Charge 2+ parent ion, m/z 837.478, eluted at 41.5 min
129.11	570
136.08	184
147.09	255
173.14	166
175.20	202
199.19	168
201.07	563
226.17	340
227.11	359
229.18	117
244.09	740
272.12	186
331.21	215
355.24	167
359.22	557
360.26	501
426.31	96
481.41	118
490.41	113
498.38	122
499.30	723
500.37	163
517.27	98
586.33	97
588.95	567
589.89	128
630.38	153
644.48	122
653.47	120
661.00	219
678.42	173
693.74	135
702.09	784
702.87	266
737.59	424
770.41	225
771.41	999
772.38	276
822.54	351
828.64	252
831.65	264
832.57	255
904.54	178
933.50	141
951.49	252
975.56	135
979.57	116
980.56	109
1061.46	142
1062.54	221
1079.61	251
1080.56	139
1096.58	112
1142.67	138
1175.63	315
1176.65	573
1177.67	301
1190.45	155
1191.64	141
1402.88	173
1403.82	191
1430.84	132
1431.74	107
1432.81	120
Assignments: 129.11: y1-H2O, 147.09: y1, 173.14: a2, 201.07: b2, 226.17: y2-H2O, 227.11: y2-NH3, 244.09: y2 or a3, 272.12: b3, 331.21: y3, 499.30: y5, 500.37: y5 isotope, 588.95: y11²⁺, 644.48: y12-H2O²⁺, 653.47: y12²⁺, 702.09: y13²⁺, 737.59: y14²⁺, 822.54: y8, 828.64: precursor-H2O²⁺, 933.50: y9-H2O, 951.49: y9, 1062.54: b10, 1079.61: y10, 1080.56: y10 isotope, 1175.63: b11, 1176.65: y11, 1177.67: y11 isotope, 1402.88: y13, 1430.84: b14, 1431.74: b14 isotope
Candidate peptides: {"SLAPEPKEPLIPASPK": "secure"}
Modifications: none | Bonds covered: 12 of 15 | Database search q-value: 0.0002 | Observed mass: 1672.941 Da | Residues the ladder does not order: S1-L2, P9-L10, P12-A13

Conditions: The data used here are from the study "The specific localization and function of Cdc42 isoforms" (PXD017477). The sample was prepared from Homo sapiens. Proteins were digested with trypsin. Fragmentation by HCD; spectra measured on Orbitrap Fusion. Low-resolution MS/MS; allow 0.5 m/z on fragment masses.